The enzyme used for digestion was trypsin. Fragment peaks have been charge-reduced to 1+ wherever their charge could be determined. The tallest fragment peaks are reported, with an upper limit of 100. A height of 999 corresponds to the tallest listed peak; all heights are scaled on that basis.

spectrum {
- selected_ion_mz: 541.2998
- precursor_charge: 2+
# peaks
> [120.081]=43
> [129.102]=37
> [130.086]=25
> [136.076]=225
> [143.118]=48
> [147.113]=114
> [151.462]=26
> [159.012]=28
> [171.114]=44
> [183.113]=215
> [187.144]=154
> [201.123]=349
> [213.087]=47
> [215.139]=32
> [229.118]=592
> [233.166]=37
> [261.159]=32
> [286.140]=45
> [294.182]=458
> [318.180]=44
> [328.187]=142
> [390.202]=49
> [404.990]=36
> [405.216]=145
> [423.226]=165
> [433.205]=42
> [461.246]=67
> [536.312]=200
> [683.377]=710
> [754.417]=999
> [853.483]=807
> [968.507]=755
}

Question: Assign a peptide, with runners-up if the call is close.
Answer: LDVAFLEFK
Est. probability: 0.99

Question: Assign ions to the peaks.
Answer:
120.081 → immonium F
129.102 → y(1)-H2O
130.086 → y(1)-NH3
143.118 → int VA-CO
147.113 → y(1)
171.114 → int VA
201.123 → a(2)
229.118 → b(2)
233.166 → int FL-CO
261.159 → int FL
286.140 → int DVA
294.182 → y(2)
318.180 → int VAF
328.187 → b(3)
390.202 → int FLE
405.216 → y(3)-H2O
423.226 → y(3)
433.205 → int DVAF
536.312 → y(4)
683.377 → y(5)
754.417 → y(6)
853.483 → y(7)
968.507 → y(8)